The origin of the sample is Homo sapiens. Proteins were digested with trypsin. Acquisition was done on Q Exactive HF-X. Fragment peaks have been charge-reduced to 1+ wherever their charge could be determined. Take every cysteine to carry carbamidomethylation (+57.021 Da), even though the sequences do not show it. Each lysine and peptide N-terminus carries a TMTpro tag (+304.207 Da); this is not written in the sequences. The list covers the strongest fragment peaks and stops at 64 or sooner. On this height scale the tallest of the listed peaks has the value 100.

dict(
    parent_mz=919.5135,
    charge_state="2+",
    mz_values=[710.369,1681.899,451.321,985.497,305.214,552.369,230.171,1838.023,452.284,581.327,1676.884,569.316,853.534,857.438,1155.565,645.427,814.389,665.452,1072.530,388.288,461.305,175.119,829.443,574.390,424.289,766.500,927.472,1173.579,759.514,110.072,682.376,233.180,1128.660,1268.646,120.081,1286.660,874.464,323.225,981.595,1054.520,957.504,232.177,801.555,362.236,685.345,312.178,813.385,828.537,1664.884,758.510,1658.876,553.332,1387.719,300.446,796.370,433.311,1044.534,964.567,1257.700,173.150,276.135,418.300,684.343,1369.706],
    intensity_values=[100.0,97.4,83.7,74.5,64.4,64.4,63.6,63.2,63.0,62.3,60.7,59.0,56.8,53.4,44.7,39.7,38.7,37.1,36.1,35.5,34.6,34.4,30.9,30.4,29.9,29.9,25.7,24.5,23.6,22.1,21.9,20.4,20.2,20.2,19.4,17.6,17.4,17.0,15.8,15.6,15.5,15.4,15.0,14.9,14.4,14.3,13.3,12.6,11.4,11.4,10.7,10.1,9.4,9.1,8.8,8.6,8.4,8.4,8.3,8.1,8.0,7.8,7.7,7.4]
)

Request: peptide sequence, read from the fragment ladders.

The precursor has m/z 919.5135 and charge 2+, which gives a neutral mass of 1837.012 Da.

For the y series, read from the C-terminus and start from water plus a proton (19.018):
y1 451.321: +432.303 = K(+304.21)
y2 552.369: +101.048 = T
y3 665.452: +113.083 = L/I
y4 766.500: +101.048 = T
y5 853.534: +87.034 = S
y6 981.595: +128.061 = Q
y7 1128.660: +147.065 = F
y8 1257.700: +129.040 = E
Difference between MH+ and the last y ion: 580.32 = a gap consistent with E + F, after taking off the terminal +304.21

The b-ion series, read from the N-terminus, with a start of 1.007 (one proton):
b1 452.284: +451.277 = F with the terminal +304.21
b2 581.327: +129.043 = E
b3 710.369: +129.042 = E
b4 857.438: +147.069 = F
b5 985.497: +128.059 = Q
b6 1072.530: +87.033 = S
b7 1173.579: +101.049 = T
b8 1286.660: +113.081 = L/I
b9 1387.719: +101.059 = T
Taking water and the last b ion from MH+ leaves 432.29 = K(+304.21)

Sequence matched: FEEFQSTLTK (theoretical mass 1837.012 Da). The ladders do not distinguish L from I.

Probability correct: 0.99
Peak assignments: 451.321 (y(1)) | 552.369 (y(2)) | 665.452 (y(3)) | 766.500 (y(4)) | 853.534 (y(5)) | 981.595 (y(6)) | 1128.660 (y(7)) | 1257.700 (y(8)) | 452.284 (b(1)) | 581.327 (b(2)) | 710.369 (b(3)) | 857.438 (b(4)) | 985.497 (b(5)) | 1072.530 (b(6)) | 1173.579 (b(7)) | 1286.660 (b(8)) | 1387.719 (b(9)) | 433.311 (y(1)-H2O) | 964.567 (y(6)-NH3) | 1054.520 (b(6)-H2O) | 1155.565 (b(7)-H2O) | 1268.646 (b(8)-H2O) | 1369.706 (b(9)-H2O) | 424.289 (a(1)) | 553.332 (a(2)) | 682.376 (a(3)) | 829.443 (a(4)) | 957.504 (a(5)) | 1044.534 (a(6)) | 1838.023 (precursor) | 276.135 (int. FQ) | 120.081 (immonium F) | 305.214 (intact tag)